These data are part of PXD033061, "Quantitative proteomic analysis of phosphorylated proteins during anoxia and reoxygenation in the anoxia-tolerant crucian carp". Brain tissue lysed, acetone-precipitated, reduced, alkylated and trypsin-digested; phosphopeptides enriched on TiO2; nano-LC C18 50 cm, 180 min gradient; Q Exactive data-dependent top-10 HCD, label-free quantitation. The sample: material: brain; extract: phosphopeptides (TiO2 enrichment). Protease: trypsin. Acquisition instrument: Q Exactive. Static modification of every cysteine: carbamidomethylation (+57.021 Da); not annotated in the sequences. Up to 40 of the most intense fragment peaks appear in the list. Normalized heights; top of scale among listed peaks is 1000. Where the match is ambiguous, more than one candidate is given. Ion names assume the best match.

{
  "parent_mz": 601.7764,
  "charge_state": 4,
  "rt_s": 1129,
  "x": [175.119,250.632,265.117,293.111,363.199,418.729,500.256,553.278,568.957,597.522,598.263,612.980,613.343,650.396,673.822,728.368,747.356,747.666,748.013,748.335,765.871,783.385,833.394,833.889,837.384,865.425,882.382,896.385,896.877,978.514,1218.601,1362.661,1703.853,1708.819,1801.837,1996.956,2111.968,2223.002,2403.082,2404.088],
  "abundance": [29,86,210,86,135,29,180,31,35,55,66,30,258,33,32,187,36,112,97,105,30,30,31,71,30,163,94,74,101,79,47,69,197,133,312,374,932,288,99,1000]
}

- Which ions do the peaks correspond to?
  175.119 y1; 250.632 y4^2+; 265.117 a2; 293.111 b2; 363.199 y3; 500.256 y4; 597.522 precursor-17^4+; 612.980 y15^3+; 613.343 y5; 673.822 y11-18^2+; 728.368 y6; 747.356 y12^2+; 747.666 y18^3+; 865.425 y7; 896.385 b14^2+; 978.514 y8; 1218.601 y10-17; 1708.819 y14; 1996.956 y16; 2111.968 y17; 2223.002 y18-18; 2404.088 precursor

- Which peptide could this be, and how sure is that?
  YEDCKSKEEQELHDIHSTR, 99%

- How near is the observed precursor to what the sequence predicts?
  Against the calculated m/z of 601.7763, the error is +0.2 ppm.

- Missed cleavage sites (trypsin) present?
  2, after K5 and K7.